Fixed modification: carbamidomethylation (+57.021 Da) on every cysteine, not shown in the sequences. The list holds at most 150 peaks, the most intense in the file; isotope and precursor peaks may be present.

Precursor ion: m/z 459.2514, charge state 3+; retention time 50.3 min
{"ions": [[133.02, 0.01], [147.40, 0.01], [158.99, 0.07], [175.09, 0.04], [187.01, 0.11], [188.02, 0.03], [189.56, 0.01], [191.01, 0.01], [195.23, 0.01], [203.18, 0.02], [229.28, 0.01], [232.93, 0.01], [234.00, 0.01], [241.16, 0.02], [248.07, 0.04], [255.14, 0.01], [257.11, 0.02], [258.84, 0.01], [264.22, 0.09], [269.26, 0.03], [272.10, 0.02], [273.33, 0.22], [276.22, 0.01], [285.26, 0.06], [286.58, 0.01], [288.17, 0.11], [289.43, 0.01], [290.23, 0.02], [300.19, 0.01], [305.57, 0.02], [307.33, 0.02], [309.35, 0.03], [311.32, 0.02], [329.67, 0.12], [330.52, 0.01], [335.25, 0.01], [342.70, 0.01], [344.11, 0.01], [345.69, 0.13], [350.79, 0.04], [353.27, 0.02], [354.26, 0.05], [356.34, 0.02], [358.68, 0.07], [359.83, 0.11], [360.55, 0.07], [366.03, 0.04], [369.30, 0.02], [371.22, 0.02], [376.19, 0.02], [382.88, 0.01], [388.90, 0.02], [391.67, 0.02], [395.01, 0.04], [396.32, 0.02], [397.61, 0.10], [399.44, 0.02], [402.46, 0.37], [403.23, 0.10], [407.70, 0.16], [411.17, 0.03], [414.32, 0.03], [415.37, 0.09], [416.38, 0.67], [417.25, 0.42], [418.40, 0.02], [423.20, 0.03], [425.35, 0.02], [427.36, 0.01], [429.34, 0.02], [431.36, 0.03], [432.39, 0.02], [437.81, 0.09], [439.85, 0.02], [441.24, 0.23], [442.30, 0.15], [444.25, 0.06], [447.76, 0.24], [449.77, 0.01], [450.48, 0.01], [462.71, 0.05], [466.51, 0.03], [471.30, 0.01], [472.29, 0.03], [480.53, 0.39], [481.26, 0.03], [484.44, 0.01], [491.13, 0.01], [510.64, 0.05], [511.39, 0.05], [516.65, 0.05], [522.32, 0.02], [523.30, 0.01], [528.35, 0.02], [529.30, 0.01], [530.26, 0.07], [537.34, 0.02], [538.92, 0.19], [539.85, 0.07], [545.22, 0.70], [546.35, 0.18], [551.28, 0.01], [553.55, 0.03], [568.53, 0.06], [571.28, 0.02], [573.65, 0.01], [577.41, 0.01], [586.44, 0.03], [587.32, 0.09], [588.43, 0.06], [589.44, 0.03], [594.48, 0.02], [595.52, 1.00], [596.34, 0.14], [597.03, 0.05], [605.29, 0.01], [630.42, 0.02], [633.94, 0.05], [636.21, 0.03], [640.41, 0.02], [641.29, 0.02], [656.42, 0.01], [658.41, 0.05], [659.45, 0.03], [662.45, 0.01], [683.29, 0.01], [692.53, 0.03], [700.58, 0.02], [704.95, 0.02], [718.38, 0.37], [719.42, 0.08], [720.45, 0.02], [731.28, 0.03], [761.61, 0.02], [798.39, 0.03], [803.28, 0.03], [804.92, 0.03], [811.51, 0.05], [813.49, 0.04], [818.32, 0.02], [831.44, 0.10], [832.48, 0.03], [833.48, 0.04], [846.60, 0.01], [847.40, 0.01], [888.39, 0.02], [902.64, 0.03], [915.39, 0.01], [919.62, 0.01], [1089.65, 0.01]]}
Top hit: DALRDFLQELR
Confidence: near certain
Modified residues: none
Monoisotopic mass: 1374.7256 Da
Explained intensity: 52%
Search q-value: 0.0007
Protein match: Ciliary rootlet coiled-coil, rootletin (Crocc, A0A8I5ZN13)
Residues: 1503-1513
Protein's organism: Rattus norvegicus
Peak identities: {"175.09": "y1", "288.17": "y2", "417.25": "y3", "545.22": "y4", "273.33": "y4++", "658.41": "y5", "329.67": "y5++", "538.92": "y8++", "595.52": "y9++", "397.61": "y9+++", "187.01": "b2", "718.38": "b6", "831.44": "b7", "416.38": "b7++", "480.53": "b8++", "359.83": "b6++ or y8+++", "407.70": "b7-NH3++ or b7-H2O++", "418.40": "y3 isotope", "546.35": "y4 isotope", "719.42": "b6 isotope", "832.48": "b7 isotope"}

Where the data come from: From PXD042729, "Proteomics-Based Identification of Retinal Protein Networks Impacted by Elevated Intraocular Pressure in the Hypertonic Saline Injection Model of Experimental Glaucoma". Species sampled: Rattus norvegicus. Sample conditions: strain: Brown Norway; material: retina; health: ocular hypertension; treatment: hypertonic saline episcleral vein injection; time: 3 weeks after ocular hypertension. Digested with trypsin. Analysis was carried out on LTQ Orbitrap Velos. Fragments were measured at unit resolution, so match them within 0.5 m/z.